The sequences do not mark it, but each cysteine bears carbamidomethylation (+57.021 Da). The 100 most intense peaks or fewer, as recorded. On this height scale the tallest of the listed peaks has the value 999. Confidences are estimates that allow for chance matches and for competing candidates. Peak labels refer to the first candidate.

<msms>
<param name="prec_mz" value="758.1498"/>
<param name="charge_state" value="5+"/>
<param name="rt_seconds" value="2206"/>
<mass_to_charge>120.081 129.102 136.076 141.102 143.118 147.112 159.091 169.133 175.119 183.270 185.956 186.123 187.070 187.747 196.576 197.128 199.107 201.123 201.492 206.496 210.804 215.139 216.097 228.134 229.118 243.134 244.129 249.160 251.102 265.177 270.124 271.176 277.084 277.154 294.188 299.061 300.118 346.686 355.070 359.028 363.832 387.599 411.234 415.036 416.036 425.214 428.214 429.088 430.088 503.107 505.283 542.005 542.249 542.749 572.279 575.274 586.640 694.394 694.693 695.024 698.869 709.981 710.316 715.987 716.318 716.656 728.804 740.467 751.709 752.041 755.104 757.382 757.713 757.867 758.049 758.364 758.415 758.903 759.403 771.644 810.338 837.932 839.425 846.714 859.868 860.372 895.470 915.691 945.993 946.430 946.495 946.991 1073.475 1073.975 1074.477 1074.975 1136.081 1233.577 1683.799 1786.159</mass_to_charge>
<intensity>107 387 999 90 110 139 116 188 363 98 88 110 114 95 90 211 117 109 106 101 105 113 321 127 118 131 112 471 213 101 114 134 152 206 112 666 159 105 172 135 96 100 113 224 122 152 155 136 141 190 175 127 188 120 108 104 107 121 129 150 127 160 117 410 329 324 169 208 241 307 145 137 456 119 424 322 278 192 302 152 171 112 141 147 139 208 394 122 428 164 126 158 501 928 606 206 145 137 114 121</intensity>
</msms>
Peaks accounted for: 175.119 = y1 +R; 505.283 = y4 +SSR; 946.430 = y8; 542.249 = y9++ +H; 728.804 = y12++ +EDE; 810.338 = y13++ +Y; 859.868 = y14++ +V; 1073.475 = y18++; 715.987 = y18+++; 277.154 = b2 +YL; 1233.577 = b12-NH3; 249.160 = a2; 300.118 = internal-PSD; 428.214 = internal-PSDK; 136.076 = immonium Y; 542.749 = y9++ M+1; 716.318 = y18+++ M+1; 716.656 = y18+++ M+2; 860.372 = y14++ M+1; 1073.975 = y18++ M+1; 1074.477 = y18++ M+2; 1074.975 = y18++ M+3
Peptide call: YLSQAGAGLM(ox)ELDYLPSDKVYEDEHPNDDSSRR (0.90)
Calculated mass: 3785.7115 Da | Intensity explained: 35% | Backbone bonds with an ion: 9 of 32 | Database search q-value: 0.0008 | From protein: LPS-assembly protein LptD (lptD, Q8XA13) | Protein positions: 278-310 | Measured neutral mass: 3785.713 Da

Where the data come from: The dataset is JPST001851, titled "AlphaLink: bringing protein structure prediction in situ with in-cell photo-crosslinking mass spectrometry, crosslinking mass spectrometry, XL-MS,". The biological material was derived from Escherichia coli. The proteins were cleaved with trypsin. Run on Orbitrap Fusion Lumos.